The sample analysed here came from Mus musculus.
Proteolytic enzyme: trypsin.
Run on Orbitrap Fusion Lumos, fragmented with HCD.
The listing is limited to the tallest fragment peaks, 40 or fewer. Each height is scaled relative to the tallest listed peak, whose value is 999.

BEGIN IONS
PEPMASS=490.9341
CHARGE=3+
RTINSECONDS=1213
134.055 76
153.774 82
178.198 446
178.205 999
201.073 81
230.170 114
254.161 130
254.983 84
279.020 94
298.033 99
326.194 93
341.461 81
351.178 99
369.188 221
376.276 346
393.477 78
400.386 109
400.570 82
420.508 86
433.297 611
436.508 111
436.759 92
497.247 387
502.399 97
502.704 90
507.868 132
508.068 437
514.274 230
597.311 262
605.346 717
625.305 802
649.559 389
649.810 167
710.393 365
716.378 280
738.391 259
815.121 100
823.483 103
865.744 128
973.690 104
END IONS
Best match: RPDQQLQGDGK[TMT6plex] (99%)
Theoretical neutral mass: 1469.7789 Da | Precursor mass error: +1.0 ppm | Matched intensity: 50% | From protein: SERPINE1 mRNA-binding protein 1 (Serbp1, Q9CY58) | Residues: 112-122
Identified fragments:
625.31: b5+
605.35: y4+
433.30: y2+
497.25: b4+
710.39: a6+
376.28: y1+
716.38: y5-NH3+
597.31: a5+
738.39: b6+
369.19: b3+
254.16: b2+
230.17: intact tag
351.18: b3-H2O+